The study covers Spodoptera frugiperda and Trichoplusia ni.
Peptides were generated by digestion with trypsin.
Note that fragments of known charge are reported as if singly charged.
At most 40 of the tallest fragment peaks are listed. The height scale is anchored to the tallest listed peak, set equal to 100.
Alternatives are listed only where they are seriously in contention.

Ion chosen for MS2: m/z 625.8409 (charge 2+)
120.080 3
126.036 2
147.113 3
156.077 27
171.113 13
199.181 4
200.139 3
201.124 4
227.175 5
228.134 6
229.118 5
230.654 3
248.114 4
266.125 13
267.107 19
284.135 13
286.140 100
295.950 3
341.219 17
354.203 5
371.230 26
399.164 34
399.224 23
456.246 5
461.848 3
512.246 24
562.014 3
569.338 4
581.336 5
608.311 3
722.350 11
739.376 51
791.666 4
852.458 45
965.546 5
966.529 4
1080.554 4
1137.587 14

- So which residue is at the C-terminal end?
  H (histidine).

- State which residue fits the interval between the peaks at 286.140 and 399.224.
  Spacing 113.084 -> leucine or isoleucine (L/I), residue mass 113.084.

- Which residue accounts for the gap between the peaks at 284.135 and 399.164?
  The spacing comes out at 115.029. That corresponds to aspartate (D), residue mass 115.027.

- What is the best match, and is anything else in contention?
  LGDLLNLLDQH
Confidence: 0.99

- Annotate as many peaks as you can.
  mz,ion
286.140,b3
739.376,y6
852.458,y7
399.164,y3
156.077,y1
371.230,a4
512.246,y4
399.224,b4
267.107,y2-NH3
341.219,int LLN
1137.587,y10
284.135,y2
266.125,y2-H2O
171.113,b2
722.350,y6-NH3
228.134,int LN
965.546,y8
227.175,int LL
229.118,int DL
456.246,int DLLN
199.181,int LL-CO
201.124,int DL-CO
608.311,y5-NH3
200.139,int LN-CO

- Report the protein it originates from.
  Glycerol-3-phosphate phosphatase-like (LOC113501275, A0A7E5WDB9, Trichoplusia ni), residues 339 to 349.

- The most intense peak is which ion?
  m/z 286.140 = b3; the first 3 residues (LGD), charge 1+.